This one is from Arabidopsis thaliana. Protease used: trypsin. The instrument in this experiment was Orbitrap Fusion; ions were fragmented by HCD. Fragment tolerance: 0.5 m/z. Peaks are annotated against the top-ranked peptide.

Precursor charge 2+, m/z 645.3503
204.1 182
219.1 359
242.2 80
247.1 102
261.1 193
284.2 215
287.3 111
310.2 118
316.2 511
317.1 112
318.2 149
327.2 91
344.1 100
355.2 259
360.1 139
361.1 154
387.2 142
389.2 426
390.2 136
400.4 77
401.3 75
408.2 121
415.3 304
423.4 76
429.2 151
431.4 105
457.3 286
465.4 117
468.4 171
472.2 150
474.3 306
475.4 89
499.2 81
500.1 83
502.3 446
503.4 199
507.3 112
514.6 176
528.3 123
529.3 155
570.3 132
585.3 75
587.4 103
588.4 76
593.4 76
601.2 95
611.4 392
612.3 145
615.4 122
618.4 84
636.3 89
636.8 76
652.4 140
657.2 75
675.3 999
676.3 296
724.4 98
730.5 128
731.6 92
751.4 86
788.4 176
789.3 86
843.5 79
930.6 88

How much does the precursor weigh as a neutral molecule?
1288.686 Da; that is (m/z − 1.00728) times 2.

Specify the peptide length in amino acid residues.
It has 13 residues.

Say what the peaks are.
204.1 -> y(2) +GQ, 261.1 -> y(3) +G, 360.1 -> y(4) +V, 507.3 -> y(5) +M[+15.9949], 675.3 -> y(7) +PA, 788.4 -> y(8) +L, 219.1 -> b(2) +FA, 389.2 -> b(4) +IG, 502.3 -> b(5) +L, 615.4 -> b(6) +L, 930.6 -> b(9) +PAM[+15.9949], 361.1 -> a(4), 474.3 -> a(5), 636.3 -> precursor-H2O²⁺, 390.2 -> b(4) M+1, 503.4 -> b(5) M+1, 676.3 -> y(7) M+1, 789.3 -> y(8) M+1

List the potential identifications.
FAIGLLPAM[+15.9949]VGGQ 99%

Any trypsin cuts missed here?
The peptide contains none.

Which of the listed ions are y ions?
y2, y3, y4, y5, y7 and y8.